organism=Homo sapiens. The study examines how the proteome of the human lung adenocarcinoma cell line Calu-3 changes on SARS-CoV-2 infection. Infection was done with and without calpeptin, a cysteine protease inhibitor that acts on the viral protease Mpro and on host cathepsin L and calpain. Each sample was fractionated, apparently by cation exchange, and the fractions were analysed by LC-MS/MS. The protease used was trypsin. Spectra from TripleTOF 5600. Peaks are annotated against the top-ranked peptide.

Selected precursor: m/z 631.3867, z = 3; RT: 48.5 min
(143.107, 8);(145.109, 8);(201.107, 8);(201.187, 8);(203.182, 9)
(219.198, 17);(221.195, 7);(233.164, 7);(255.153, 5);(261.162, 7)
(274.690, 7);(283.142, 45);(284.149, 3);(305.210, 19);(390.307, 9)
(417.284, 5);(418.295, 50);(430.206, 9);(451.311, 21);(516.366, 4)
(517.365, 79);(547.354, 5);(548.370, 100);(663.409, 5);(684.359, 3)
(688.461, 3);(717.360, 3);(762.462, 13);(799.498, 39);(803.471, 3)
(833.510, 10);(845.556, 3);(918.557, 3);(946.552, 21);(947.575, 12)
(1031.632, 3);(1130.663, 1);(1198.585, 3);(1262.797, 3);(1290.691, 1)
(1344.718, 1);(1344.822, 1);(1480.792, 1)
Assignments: 451.311 (y1 +K(+304.21)) | 548.370 (y2 +P) | 274.690 (y2++) | 663.409 (y3 +D) | 762.462 (y4 +V) | 833.510 (y5 +A) | 418.295 (b1 +(+304.21)-I) | 517.365 (b2 +V) | 799.498 (b5 +PGQ) | 946.552 (b6 +F) | 390.307 (a1) | 233.164 (int(FL-CO)) | 261.162 (int(FL)) | 283.142 (int(PGQ)) | 430.206 (int(PGQF)) | 305.210 (cleaved tag)
Proposed peptides:
1) (+304.21)-IVPGQFLAVDPK(+304.21) [99%]
Monoisotopic mass: 1891.1392 Da
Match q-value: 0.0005
Order not shown by the fragments: P3-Q5